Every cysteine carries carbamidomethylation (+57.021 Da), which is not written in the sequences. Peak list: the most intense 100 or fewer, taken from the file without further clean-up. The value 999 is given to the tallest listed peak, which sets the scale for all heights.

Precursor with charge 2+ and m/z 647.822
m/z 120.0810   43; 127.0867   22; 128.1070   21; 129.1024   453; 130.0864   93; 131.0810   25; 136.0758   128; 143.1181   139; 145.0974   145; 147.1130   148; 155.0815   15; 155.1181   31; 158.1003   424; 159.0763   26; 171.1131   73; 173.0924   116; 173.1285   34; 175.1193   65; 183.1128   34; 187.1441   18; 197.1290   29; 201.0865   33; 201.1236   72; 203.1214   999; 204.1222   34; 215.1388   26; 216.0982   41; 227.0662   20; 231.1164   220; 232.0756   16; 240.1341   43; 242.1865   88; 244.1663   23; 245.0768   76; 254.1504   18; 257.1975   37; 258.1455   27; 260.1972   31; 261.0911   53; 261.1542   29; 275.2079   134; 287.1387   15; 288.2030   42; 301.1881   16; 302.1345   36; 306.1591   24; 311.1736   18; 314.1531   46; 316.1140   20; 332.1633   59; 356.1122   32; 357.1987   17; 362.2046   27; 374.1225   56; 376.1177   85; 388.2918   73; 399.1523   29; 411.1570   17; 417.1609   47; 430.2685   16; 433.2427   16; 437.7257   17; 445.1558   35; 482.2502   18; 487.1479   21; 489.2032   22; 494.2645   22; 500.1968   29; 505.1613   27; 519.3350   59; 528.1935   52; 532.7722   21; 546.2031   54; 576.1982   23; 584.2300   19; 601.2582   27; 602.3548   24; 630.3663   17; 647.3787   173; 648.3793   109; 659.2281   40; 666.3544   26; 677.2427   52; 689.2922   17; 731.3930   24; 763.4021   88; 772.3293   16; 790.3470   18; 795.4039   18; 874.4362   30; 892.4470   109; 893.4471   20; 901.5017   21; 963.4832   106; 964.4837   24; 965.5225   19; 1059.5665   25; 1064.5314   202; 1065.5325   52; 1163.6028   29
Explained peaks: 147.1130 = y(1) +K, 275.2079 = y(2) +K, 388.2918 = y(3) +L, 519.3350 = y(4) +M, 763.4021 = y(6) +DE, 892.4470 = y(7) +E, 963.4832 = y(8) +A, 482.2502 = y(8)^2, 1064.5314 = y(9) +T, 532.7722 = y(9)^2, 1163.6028 = y(10) +V, 231.1164 = b(2) +MV, 332.1633 = b(3) +T, 129.1024 = y(1)-18, 130.0864 = y(1)-17, 257.1975 = y(2)-18, 630.3663 = y(5)-18, 874.4362 = y(7)-18, 437.7257 = y(7)-18^2, 314.1531 = b(3)-18, 203.1214 = a(2), 302.1345 = int TAE, 316.1140 = int AED, 356.1122 = int EDE-18, 374.1225 = int EDE, 376.1177 = int DEM, 417.1609 = int TAED, 445.1558 = int AEDE, 489.2032 = int DEML, 505.1613 = int EDEM, 204.1222 = a(2) isotope, 893.4471 = y(7) isotope, 964.4837 = y(8) isotope, 1065.5325 = y(9) isotope
Call: MVTAEDEMLKK [almost certain]
Modifications: none
Molecular formula: C54H95N13O19S2
Calculated mass: 1293.6309 Da
Explained intensity: 53%
Bonds covered: 9 of 10
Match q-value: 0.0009
Measured neutral mass: 1293.629 Da
Peptide ends: one end was not made by the enzyme
Order not shown by the fragments: D6-E7

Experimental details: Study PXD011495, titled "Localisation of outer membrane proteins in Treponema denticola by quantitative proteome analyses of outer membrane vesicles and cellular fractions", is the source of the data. Sample origin: Treponema denticola ATCC 35405. Conditions of this sample: strain: ATCC 35405. enzyme=trypsin. Acquired on Q Exactive with HCD.